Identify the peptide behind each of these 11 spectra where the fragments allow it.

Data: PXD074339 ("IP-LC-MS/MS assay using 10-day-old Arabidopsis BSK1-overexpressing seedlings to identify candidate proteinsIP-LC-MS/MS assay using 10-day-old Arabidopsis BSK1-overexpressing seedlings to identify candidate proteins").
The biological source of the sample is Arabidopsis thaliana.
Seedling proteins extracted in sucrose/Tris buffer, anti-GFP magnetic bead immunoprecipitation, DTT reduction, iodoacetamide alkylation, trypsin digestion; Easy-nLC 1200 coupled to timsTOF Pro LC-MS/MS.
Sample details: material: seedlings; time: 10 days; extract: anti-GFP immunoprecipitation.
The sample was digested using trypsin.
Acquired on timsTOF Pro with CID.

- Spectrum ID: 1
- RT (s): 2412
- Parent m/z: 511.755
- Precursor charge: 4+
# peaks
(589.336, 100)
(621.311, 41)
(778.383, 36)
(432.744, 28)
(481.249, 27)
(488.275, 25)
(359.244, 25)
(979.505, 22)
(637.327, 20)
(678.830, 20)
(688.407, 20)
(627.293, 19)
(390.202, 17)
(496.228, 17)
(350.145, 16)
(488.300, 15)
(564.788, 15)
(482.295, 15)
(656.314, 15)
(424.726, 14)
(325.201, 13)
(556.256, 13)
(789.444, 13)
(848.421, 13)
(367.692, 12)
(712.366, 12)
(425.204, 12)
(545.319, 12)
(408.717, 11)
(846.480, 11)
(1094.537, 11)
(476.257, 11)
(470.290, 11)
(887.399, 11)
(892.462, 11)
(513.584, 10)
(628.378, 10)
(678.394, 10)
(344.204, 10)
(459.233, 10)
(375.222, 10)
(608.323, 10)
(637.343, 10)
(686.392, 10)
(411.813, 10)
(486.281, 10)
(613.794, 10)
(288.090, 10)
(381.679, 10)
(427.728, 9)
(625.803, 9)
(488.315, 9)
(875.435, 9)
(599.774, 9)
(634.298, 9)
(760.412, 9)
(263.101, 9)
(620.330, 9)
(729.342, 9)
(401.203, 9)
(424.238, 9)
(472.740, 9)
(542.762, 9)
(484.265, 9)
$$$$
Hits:
- NIKHN[Deamidated]GNISFDDVTEIAR [moderate, 75%]
- N[Deamidated]IKHNGNISFDDVTEIAR [very weak, 10%]
- another sequence or form [very weak, 15%]
Fragment annotation (top candidate):
* 359.244 = y(3)
* 381.679 = b(7)-NH3++
* 390.202 = b(7)++
* 476.257 = b(4)-NH3
* 481.249 = b(9)-H2O++
* 589.336 = y(5)
* 608.323 = b(5)
* 621.311 = b(11)++
* 678.830 = b(12)++
* 688.407 = y(6)
* 875.435 = b(8)-NH3
* 892.462 = b(8)
* 979.505 = b(9)

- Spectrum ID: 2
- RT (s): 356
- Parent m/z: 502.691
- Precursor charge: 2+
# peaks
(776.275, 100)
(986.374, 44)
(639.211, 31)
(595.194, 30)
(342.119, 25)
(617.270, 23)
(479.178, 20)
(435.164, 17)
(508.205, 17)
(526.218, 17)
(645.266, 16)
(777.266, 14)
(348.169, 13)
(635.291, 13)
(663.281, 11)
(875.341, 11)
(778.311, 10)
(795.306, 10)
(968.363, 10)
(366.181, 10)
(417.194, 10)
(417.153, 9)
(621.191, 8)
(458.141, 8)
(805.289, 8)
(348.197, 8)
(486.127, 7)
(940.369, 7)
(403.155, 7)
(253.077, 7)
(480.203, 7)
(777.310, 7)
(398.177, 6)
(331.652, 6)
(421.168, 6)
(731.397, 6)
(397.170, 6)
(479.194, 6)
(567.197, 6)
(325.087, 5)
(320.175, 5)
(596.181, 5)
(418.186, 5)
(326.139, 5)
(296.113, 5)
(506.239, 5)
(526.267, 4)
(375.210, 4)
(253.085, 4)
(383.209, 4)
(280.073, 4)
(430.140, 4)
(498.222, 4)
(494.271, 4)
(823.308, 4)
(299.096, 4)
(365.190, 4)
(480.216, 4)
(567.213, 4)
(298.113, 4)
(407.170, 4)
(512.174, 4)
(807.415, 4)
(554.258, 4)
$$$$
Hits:
- EVHC[Carbamidomethyl]HC[Carbamidomethyl]Y [very strong, 99%]
Fragment annotation:
* 342.119 = y(2)
* 348.169 = b(3)-H2O
* 366.181 = b(3)
* 397.170 = internal VHC[Carbamidomethyl]
* 403.155 = b(6)-H2O++
* 435.164 = internal HC[Carbamidomethyl]H
* 479.178 = y(3)
* 498.222 = a(4)
* 508.205 = b(4)-H2O
* 526.218 = b(4)
* 595.194 = internal HC[Carbamidomethyl]HC[Carbamidomethyl]
* 639.211 = y(4)
* 645.266 = b(5)-H2O
* 663.281 = b(5)
* 776.275 = y(5)
* 805.289 = b(6)-H2O
* 823.308 = b(6)
* 875.341 = y(6)

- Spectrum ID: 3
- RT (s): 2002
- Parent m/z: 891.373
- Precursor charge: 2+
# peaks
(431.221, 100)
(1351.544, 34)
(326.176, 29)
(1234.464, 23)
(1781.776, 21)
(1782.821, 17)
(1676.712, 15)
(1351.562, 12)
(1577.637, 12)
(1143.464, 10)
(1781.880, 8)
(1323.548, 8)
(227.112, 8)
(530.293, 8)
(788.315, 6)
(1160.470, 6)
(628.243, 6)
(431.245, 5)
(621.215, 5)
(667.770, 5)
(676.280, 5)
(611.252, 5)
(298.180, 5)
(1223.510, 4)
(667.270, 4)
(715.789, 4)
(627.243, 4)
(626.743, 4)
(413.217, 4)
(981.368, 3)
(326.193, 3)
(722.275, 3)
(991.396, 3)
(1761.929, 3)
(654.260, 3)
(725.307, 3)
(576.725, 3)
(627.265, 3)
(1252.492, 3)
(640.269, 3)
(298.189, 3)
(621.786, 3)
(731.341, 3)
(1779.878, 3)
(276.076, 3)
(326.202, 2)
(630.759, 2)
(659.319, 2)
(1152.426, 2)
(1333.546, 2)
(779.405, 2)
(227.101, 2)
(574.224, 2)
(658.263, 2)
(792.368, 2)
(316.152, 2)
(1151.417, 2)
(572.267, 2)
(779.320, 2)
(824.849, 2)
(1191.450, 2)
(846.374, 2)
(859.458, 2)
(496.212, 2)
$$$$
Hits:
- DC[Carbamidomethyl]GC[Carbamidomethyl]KPC[Carbamidomethyl]IC[Carbamidomethyl]TVPEVS [very strong, 99%]
Fragment annotation:
* 298.180 = internal TVP
* 316.152 = y(3)-H2O
* 326.176 = internal VPE
* 431.221 = y(4)
* 530.293 = y(5)
* 621.215 = b(5)
* 626.743 = b(10)++
* 627.243 = b(10)++ isotope
* 667.270 = b(11)-H2O++
* 667.770 = b(11)-NH3++
* 676.280 = b(11)++
* 715.789 = b(12)-H2O++
* 824.849 = y(14)-H2O++
* 991.396 = b(8)
* 1151.417 = b(9)
* 1152.426 = b(9) isotope
* 1234.464 = b(10)-H2O
* 1252.492 = b(10)
* 1323.548 = a(11)
* 1333.546 = b(11)-H2O
* 1351.544 = b(11)
* 1577.637 = b(13)
* 1676.712 = b(14)

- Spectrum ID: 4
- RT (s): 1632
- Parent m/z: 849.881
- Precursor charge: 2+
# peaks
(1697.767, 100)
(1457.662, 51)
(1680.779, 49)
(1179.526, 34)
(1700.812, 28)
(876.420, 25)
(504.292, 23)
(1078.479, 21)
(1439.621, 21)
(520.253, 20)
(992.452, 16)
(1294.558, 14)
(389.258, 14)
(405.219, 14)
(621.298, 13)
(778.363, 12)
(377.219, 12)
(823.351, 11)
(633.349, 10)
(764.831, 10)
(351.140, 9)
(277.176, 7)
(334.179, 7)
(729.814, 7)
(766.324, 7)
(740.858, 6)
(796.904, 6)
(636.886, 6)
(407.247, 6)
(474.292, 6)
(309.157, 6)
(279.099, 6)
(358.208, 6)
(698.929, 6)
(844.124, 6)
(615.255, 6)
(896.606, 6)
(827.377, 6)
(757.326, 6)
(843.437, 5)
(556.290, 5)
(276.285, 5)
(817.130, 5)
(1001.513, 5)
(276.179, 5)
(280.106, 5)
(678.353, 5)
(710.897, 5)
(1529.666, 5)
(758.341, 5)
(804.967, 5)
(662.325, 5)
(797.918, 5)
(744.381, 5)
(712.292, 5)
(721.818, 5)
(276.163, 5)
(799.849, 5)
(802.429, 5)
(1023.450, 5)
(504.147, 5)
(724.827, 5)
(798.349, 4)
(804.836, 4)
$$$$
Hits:
- GLAYDTSDDQQ[Deamidated]DITR [weak, 60%]
- GLAYDTSDDQ[Deamidated]QDITR [very weak, 35%]
Fragment annotation (top candidate):
* 389.258 = y(3)
* 405.219 = b(4)
* 504.292 = y(4)
* 520.253 = b(5)
* 621.298 = b(6)
* 764.831 = y(13)++
* 823.351 = b(8)
* 876.420 = y(7)
* 1078.479 = y(9)
* 1179.526 = y(10)
* 1294.558 = y(11)
* 1439.621 = y(12)-H2O

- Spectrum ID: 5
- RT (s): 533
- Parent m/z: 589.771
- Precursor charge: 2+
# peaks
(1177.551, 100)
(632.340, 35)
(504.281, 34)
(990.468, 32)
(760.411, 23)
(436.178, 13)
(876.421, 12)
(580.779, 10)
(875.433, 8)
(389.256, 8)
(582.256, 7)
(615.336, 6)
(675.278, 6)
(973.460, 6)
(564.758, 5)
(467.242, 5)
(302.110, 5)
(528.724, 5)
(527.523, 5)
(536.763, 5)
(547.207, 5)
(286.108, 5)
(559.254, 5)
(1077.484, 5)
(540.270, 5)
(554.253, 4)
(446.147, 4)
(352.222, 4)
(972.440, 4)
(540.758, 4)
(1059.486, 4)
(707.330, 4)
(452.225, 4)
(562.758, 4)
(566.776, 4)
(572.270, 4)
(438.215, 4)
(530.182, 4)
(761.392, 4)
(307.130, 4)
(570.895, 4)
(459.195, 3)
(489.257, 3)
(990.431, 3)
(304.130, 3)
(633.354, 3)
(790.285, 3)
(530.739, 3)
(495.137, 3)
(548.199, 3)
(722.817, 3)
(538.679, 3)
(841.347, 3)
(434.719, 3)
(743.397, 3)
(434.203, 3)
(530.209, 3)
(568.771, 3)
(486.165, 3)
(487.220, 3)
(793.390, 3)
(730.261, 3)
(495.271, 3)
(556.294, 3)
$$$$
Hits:
- TSDDQQDITR [very strong, 99%]
Fragment annotation:
* 286.108 = b(3)-H2O
* 389.256 = y(3)
* 438.215 = y(7)++
* 487.220 = y(8)-NH3++
* 504.281 = y(4)
* 530.182 = b(5)-NH3
* 530.739 = y(9)-NH3++
* 547.207 = b(5)
* 632.340 = y(5)
* 760.411 = y(6)
* 790.285 = b(7)
* 875.433 = y(7)
* 972.440 = y(8)-H2O
* 990.431 = y(8)
* 1059.486 = y(9)-H2O
* 1077.484 = y(9)

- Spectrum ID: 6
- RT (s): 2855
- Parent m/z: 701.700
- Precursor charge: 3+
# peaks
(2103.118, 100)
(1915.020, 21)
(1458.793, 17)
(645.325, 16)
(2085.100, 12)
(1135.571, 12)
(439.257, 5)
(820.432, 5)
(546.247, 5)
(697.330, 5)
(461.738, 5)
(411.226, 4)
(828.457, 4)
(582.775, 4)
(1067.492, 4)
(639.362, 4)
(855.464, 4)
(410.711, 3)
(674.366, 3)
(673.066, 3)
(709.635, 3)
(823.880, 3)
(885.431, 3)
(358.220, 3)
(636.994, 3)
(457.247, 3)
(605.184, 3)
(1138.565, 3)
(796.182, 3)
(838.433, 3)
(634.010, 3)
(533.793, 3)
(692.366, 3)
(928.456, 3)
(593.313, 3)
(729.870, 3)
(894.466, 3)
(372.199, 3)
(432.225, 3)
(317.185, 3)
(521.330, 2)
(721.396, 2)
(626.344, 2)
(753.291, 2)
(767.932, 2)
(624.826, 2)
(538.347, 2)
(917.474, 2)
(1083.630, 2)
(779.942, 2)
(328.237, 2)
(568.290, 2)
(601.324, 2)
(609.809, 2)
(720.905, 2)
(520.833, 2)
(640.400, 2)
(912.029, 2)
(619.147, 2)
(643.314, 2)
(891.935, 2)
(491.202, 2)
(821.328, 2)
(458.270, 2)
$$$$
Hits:
- STKDNVPLIDVTQH[Carbamidomethyl]GFFK [very weak, 35%]
- another sequence or form [moderate, 65%]
Fragment annotation:
* 317.185 = b(3)
* 410.711 = y(6)++
* 439.257 = internal PLID
* 457.247 = internal KDNV
* 546.247 = b(5)
* 568.290 = y(9)++
* 624.826 = y(10)++
* 645.325 = b(6)
* 692.366 = y(5)
* 838.433 = b(8)-NH3
* 855.464 = b(8)
* 1135.571 = y(9)
* 1458.793 = y(12)
* 1915.020 = y(16)

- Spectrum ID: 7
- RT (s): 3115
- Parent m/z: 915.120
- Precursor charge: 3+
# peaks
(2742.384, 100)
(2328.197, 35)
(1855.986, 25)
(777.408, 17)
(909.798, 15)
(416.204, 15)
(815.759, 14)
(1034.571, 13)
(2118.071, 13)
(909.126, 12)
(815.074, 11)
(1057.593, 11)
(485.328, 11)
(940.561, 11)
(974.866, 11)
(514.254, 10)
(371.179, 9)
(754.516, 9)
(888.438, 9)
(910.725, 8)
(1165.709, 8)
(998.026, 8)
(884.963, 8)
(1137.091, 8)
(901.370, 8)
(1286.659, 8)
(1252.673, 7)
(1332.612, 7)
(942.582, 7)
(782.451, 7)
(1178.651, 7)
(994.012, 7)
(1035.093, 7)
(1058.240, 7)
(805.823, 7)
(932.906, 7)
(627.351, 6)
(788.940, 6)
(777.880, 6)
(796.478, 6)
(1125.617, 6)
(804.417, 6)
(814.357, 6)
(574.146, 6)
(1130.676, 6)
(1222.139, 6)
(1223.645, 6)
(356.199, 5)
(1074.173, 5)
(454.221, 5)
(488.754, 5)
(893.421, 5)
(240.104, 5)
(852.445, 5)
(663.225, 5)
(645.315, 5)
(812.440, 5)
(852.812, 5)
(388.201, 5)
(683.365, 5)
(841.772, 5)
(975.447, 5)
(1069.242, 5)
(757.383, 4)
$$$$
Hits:
- MGINPIMMSAGELESGNAGEPAK[Carbamidomethyl]LIR [very weak, 35%]
- another sequence or form [moderate, 65%]
Fragment annotation:
* 416.204 = b(4)
* 754.516 = y(6)
* 757.383 = b(7)
* 812.440 = y(15)-NH3++
* 852.445 = y(24)+++
* 884.963 = y(17)++
* 888.438 = b(8)
* 909.126 = precursor-H2O+++
* 940.561 = y(8)
* 975.447 = b(9)
* 994.012 = y(19)++
* 1125.617 = y(10)
* 1252.673 = y(12)-NH3
* 1855.986 = y(18)
* 2118.071 = y(20)
* 2328.197 = y(22)

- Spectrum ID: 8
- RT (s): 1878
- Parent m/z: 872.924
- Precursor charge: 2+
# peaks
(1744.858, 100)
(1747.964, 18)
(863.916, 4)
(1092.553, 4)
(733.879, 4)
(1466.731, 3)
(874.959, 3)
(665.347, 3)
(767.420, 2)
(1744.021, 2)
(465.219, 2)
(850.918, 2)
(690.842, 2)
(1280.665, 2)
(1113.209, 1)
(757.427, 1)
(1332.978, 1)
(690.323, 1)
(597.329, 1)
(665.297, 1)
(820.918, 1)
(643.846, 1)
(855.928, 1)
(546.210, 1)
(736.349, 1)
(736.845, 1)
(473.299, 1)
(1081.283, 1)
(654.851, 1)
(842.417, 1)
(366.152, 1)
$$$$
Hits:
- FMSTSVGDRVSITC[Carbamidomethyl]K[Carbamidomethyl] [very weak, 20%]
- FMSTSVGD[Carbamidomethyl]RVSITC[Carbamidomethyl]K [very weak, 15%]
- another sequence or form [moderate, 65%]
Fragment annotation (top candidate):
* 366.152 = b(3)
* 465.219 = y(3)
* 665.347 = y(5)
* 733.879 = y(13)++
* 863.916 = precursor-H2O++
* 1092.553 = y(9)
* 1280.665 = b(12)
* 1466.731 = y(13)
* 1744.858 = precursor

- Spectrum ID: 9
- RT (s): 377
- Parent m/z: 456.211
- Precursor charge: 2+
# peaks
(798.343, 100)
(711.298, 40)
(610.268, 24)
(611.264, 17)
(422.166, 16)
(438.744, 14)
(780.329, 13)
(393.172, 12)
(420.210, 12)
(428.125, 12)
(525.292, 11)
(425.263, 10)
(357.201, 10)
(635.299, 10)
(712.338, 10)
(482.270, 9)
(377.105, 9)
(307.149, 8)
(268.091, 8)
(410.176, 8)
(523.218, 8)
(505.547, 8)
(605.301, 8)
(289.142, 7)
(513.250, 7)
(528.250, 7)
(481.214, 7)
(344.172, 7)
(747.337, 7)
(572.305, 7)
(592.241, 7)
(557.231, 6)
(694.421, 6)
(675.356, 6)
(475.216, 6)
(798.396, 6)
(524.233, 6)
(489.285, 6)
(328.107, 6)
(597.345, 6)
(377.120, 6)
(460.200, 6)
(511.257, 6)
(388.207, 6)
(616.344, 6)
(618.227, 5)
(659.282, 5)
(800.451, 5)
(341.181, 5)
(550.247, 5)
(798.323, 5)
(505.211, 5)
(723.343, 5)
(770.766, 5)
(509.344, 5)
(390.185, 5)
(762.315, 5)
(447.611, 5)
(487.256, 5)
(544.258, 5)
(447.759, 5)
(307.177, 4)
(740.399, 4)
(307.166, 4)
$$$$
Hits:
- ISTSTN[Deamidated]C[Carbamidomethyl]K [very strong, 98%]
Fragment annotation:
* 307.149 = y(2)
* 422.166 = y(3)
* 505.211 = y(4)-H2O
* 523.218 = y(4)
* 592.241 = y(5)-H2O
* 711.298 = y(6)
* 780.329 = y(7)-H2O
* 798.323 = y(7)

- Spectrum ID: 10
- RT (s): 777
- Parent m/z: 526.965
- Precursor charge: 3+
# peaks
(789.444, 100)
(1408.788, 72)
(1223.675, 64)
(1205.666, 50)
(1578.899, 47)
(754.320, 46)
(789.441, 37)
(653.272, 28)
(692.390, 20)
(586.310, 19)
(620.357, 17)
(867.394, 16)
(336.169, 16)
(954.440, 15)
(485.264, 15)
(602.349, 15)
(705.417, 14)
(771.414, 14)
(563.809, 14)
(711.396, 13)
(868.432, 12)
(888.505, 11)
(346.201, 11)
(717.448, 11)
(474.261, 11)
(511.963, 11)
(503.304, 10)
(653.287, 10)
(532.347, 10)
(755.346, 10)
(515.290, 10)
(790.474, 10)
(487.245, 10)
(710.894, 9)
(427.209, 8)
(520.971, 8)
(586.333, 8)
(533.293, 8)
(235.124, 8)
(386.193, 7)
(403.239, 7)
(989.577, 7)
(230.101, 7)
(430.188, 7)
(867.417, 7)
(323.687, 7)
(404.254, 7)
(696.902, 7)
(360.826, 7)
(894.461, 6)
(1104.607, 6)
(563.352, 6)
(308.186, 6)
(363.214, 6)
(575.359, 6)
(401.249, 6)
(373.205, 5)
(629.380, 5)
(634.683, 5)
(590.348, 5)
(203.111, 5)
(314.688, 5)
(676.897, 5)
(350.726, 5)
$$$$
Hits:
- [Carbamidomethyl]-IGKPHTVPC[Carbamidomethyl]KVTGK [weak, 40%]
- IGK[Carbamidomethyl]PHTVPC[Carbamidomethyl]KVTGK [very weak, 30%]
- another sequence or form [very weak, 30%]
Fragment annotation (top candidate):
* 336.169 = internal PHT
* 346.201 = b(6)++
* 404.254 = y(4)
* 520.971 = precursor-H2O+++
* 532.347 = y(5)
* 563.809 = y(10)++
* 586.310 = internal PC[Carbamidomethyl]KVT
* 590.348 = b(5)
* 692.390 = y(6)
* 789.441 = y(7)
* 790.474 = b(7)
* 888.505 = y(8)
* 1205.666 = y(11)-H2O
* 1223.675 = y(11)
* 1408.788 = y(13)
* 1578.899 = precursor

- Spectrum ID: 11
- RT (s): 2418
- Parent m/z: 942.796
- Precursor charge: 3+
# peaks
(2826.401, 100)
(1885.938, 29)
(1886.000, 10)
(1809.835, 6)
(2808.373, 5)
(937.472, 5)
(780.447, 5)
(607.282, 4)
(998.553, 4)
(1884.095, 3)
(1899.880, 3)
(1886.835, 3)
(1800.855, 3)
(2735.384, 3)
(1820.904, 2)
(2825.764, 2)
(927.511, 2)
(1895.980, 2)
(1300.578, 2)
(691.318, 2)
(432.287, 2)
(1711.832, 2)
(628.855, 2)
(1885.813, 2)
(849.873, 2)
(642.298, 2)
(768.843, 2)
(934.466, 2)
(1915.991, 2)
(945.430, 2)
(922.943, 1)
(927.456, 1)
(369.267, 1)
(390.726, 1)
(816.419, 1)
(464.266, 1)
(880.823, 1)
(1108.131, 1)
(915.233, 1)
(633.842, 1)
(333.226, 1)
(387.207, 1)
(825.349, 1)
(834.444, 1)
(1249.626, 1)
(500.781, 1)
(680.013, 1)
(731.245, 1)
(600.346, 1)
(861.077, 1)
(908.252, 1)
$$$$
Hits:
- LVRPDDTDDADSVGDGSLAFPNHVSVK [strong, 90%]
Fragment annotation:
* 369.267 = b(3)
* 390.726 = y(7)++
* 432.287 = y(4)
* 464.266 = y(8)++
* 607.282 = b(11)++
* 691.318 = b(13)-H2O++
* 780.447 = y(7)
* 849.873 = b(17)-NH3++
* 927.511 = y(8)
* 998.553 = y(9)
* 1300.578 = b(12)
* 1899.880 = b(19)
* 2826.401 = precursor